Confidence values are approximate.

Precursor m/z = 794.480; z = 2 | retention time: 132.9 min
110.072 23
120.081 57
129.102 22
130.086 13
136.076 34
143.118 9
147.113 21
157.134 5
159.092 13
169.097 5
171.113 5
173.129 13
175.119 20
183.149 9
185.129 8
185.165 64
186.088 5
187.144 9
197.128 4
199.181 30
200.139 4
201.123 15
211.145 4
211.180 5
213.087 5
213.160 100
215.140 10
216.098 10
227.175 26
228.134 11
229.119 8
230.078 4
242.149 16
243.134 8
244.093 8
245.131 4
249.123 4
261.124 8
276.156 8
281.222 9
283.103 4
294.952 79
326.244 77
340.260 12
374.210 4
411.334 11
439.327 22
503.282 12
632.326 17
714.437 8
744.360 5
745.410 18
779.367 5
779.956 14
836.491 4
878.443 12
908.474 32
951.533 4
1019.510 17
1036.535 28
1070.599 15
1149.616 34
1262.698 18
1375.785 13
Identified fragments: 213.160 -> b2, 326.244 -> b3, 185.165 -> a2, 136.076 -> imm(Y), 1149.616 -> y9, 908.474 -> y7, 199.181 -> LL-CO internal, 1036.535 -> y8, 227.175 -> LL internal, 129.102 -> y1-H2O, 439.327 -> b4, 147.113 -> y1, 745.410 -> y6, 1262.698 -> y10, 1019.510 -> y8-NH3, 632.326 -> y5, 242.149 -> LQ internal, 130.086 -> y1-NH3, 1375.785 -> y11, 340.260 -> LLL internal, 503.282 -> y4, 228.134 -> NL internal, 411.334 -> a4, 216.098 -> EN-CO internal, 215.140 -> LE-CO internal, 243.134 -> LE internal, 244.093 -> EN internal, 276.156 -> y2, 200.139 -> NL-CO internal
Top candidate: LVLLLQYLENLEK, probability 90%
Elemental formula: C75H126N16O21; Theoretical neutral mass: 1586.9283 Da; Share of listed intensity explained: 63%; Protein match: Serine/threonine-protein kinase SMG1 (SMG1, Q96Q15); Protein's organism: Homo sapiens

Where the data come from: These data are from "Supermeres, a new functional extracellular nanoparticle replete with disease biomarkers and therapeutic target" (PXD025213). Biological source: Homo sapiens. The digesting enzyme was trypsin. Data were collected with HCD fragmentation on Q Exactive Plus.